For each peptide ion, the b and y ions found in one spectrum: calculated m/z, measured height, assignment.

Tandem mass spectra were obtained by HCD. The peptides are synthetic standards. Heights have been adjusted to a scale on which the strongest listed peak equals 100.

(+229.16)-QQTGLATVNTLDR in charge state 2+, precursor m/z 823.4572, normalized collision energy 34
175.119=100% <y1>
290.146=5% <y2>
358.229=57% <b1>
403.230=5% <y3>
486.287=30% <b2>
504.278=6% <y4>
587.335=15% <b3>
618.321=6% <y5>
644.357=16% <b4>
717.389=5% <y6>
757.441=19% <b5>
818.437=8% <y7>
828.478=20% <b6>
889.474=9% <y8>
929.525=14% <b7>
1002.558=3% <y9>
1028.594=7% <b8>
1059.579=12% <y10>
1142.637=5% <b9>
1160.627=12% <y11>
1243.684=2% <b10>
1288.686=13% <y12>
1471.795=7% <b12>

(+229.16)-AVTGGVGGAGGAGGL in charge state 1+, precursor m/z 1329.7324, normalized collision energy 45
132.102=3% <y1>
189.123=2% <y2>
246.145=2% <y3>
301.207=100% <b1>
400.276=34% <b2>
501.323=14% <b3>
558.345=19% <b4>
615.366=19% <b5>
714.435=3% <b6>
771.456=4% <b7>
828.478=3% <b8>

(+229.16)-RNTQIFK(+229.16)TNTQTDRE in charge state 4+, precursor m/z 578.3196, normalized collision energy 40
148.060=16% <y1>
193.639=23% <b1²⁺>
250.661=21% <b2²⁺>
301.185=11% <b3²⁺>
304.162=100% <y2>
365.214=31% <b4²⁺>
386.271=11% <b1>
419.188=8% <y3>
421.756=18% <b5²⁺>
449.615=12% <b7³⁺>
483.298=29% <b8³⁺>
495.290=14% <b6²⁺>
520.236=32% <y4>
521.312=29% <b9³⁺>
554.995=20% <b10³⁺>
597.681=27% <b11³⁺>
601.362=11% <b3>
631.363=7% <b12³⁺>
648.295=21% <y5>
661.349=33% <y9²⁺>
669.706=58% <b13³⁺>
673.919=5% <b7²⁺>
729.421=13% <b4>
734.883=47% <y10²⁺>
749.342=33% <y6>
781.464=7% <b9²⁺>
791.425=24% <y11²⁺>
842.505=6% <b5>
855.455=8% <y12²⁺>
863.385=19% <y7>
905.978=7% <y13²⁺>
964.433=22% <y8>
989.573=5% <b6>

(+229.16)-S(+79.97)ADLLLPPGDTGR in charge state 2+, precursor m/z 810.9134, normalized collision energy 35
175.119=18% <y1>
232.140=4% <y2>
333.188=86% <y3>
350.175=1% <y7²⁺>
397.169=13% <b1>
448.215=2% <y4>
468.206=5% <b2>
505.237=4% <y5>
583.233=20% <b3>
602.289=10% <y6>
696.317=15% <b4>
699.342=100% <y7>
809.401=22% <b5>
812.426=23% <y8>
922.485=18% <b6>
925.510=10% <y9>
1038.594=28% <y10>
1153.621=7% <y11>
1224.658=8% <y12>

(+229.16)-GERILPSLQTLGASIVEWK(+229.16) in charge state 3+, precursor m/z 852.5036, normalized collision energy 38
286.671=6% <b3²⁺>
376.276=62% <y1>
399.755=9% <b5²⁺>
416.234=4% <b2>
491.798=12% <b7²⁺>
548.340=14% <b8²⁺>
562.355=87% <y2>
572.335=4% <b3>
612.369=89% <b9²⁺>
662.893=100% <b10²⁺>
685.419=3% <b4>
691.398=70% <y3>
719.435=41% <b11²⁺>
747.946=95% <b12²⁺>
783.464=57% <b13²⁺>
790.466=86% <y4>
798.503=13% <b5>
826.980=59% <b14²⁺>
883.522=10% <b15²⁺>
903.550=19% <y5>
933.057=5% <b16²⁺>
982.588=10% <b7>
990.582=29% <y6>
997.578=8% <b17²⁺>
1061.619=12% <y7>
1095.672=9% <b8>
1118.641=35% <y8>
1223.731=9% <b9>
1231.725=8% <y9>
1324.779=6% <b10>
1332.772=5% <y10>

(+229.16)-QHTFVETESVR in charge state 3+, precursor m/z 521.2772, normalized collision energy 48
120.081=75% <immonium F>
175.119=52% <y1>
248.147=75% <b2²⁺>
274.187=8% <y2>
298.671=49% <b3²⁺>
358.229=100% <b1>
361.219=25% <y3>
372.206=3% <b4²⁺>
490.262=7% <y4>
495.288=35% <b2>
591.310=16% <y5>
596.335=7% <b3>
720.352=14% <y6>
743.404=1% <b4>
819.421=9% <y7>
966.489=3% <y8>

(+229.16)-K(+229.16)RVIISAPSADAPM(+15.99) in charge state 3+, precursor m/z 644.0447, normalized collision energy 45
166.053=38% <y1>
263.106=100% <y2>
334.143=3% <y3>
372.268=5% <b2²⁺>
421.802=2% <b3²⁺>
478.344=6% <b4²⁺>
534.887=6% <b5²⁺>
578.403=16% <b6²⁺>
587.428=2% <b1>
613.921=16% <b7²⁺>
662.447=5% <b8²⁺>
705.964=10% <b9²⁺>
741.482=4% <b10²⁺>
798.995=37% <b11²⁺>
1155.798=1% <b6>
1226.835=2% <b7>

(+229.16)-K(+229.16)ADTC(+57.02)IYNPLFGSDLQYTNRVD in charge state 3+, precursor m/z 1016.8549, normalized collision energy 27
387.250=15% <b3²⁺>
389.214=1% <y3>
503.257=3% <y4>
517.789=14% <b5²⁺>
574.331=25% <b6²⁺>
587.428=1% <b1>
604.305=7% <y5>
655.863=33% <b7²⁺>
707.833=2% <y12²⁺>
712.884=100% <b8²⁺>
761.410=13% <b9²⁺>
767.368=9% <y6>
773.492=3% <b3>
812.902=16% <y14²⁺>
817.952=31% <b10²⁺>
869.923=1% <y15²⁺>
891.487=12% <b11²⁺>
895.427=5% <y7>
919.997=4% <b12²⁺>
963.513=3% <b13²⁺>
1008.511=8% <y8>
1021.027=6% <b14²⁺>
1034.570=2% <b5>
1077.569=2% <b15²⁺>
1123.538=3% <y9>
1141.598=3% <b16²⁺>
1147.655=4% <b6>
1210.570=5% <y10>
1223.130=1% <b17²⁺>
1267.591=19% <y11>
1310.718=5% <b7>
1414.660=10% <y12>
1424.761=7% <b8>
1527.744=2% <y13>
1624.797=7% <y14>
1738.839=1% <y15>

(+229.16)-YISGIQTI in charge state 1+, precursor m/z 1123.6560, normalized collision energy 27
361.208=3% <y3>
393.234=39% <b1>
506.318=64% <b2>
593.350=36% <b3>
618.346=2% <y6>
650.371=38% <b4>
731.430=5% <y7>
763.455=100% <b5>
891.514=75% <b6>
992.561=50% <b7>

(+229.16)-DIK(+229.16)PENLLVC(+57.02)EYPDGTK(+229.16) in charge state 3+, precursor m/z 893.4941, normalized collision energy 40
345.197=16% <b1>
373.716=11% <y5²⁺>
376.276=27% <y1>
408.273=15% <b3²⁺>
455.248=3% <y6²⁺>
458.281=5% <b2>
477.323=8% <y2>
521.321=19% <b5²⁺>
534.345=71% <y3>
578.342=79% <b6²⁺>
634.884=100% <b7²⁺>
649.372=20% <y4>
691.426=82% <b8²⁺>
740.961=28% <b9²⁺>
746.425=77% <y5>
815.539=17% <b3>
820.976=10% <b10²⁺>
885.497=15% <b11²⁺>
909.488=17% <y6>
1038.531=6% <y7>
1041.635=5% <b5>
1155.677=8% <b6>
1198.561=12% <y8>
1268.761=5% <b7>
1297.630=6% <y9>
1381.846=7% <b8>
1410.714=3% <y10>

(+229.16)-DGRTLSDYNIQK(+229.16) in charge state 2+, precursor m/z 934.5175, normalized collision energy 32
345.197=4% <b1>
376.276=14% <y1>
504.334=9% <y2>
558.320=4% <b3>
617.418=3% <y3>
626.312=2% <b9²⁺>
682.854=2% <b10²⁺>
731.461=2% <y4>
746.883=3% <b11²⁺>
762.423=100% <y11²⁺>
859.484=2% <b6>
894.525=33% <y5>
974.510=31% <b7>
1009.552=2% <y6>
1096.584=2% <y7>
1209.668=2% <y8>
1251.617=2% <b9>
1310.715=2% <y9>
1364.701=2% <b10>
1492.759=3% <b11>
1523.838=1% <y11>

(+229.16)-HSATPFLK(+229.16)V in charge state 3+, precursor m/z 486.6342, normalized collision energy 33
118.086=2% <y1>
184.118=2% <b1²⁺>
227.634=14% <b2²⁺>
263.153=18% <b3²⁺>
313.677=21% <b4²⁺>
362.203=11% <b5²⁺>
367.229=20% <b1>
416.778=36% <y5²⁺>
435.737=8% <b6²⁺>
454.261=17% <b2>
467.302=3% <y6²⁺>
475.344=100% <y2>
525.298=43% <b3>
588.428=83% <y3>
626.346=84% <b4>
670.908=2% <b8²⁺>
735.497=37% <y4>
832.549=38% <y5>
870.467=13% <b6>

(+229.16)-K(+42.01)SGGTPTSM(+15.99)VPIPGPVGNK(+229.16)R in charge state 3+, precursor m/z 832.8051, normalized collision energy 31
175.119=5% <y1>
352.224=3% <y4²⁺>
400.276=14% <b1>
450.285=4% <y6²⁺>
450.753=11% <b7²⁺>
487.308=4% <b2>
494.269=2% <b8²⁺>
527.322=100% <y8²⁺>
583.864=2% <y9²⁺>
601.351=6% <b4>
632.390=43% <y10²⁺>
681.925=8% <y11²⁺>
702.398=66% <b5>
755.442=3% <y12²⁺>
898.009=3% <y15²⁺>
899.562=9% <y6>
900.499=15% <b7>
956.584=7% <y7>
987.531=9% <b8>
1049.070=3% <y19²⁺>
1053.637=94% <y8>
1134.566=14% <b9>
1166.721=5% <y9>
1233.635=14% <b10>
1263.773=59% <y10>
1443.771=4% <b12>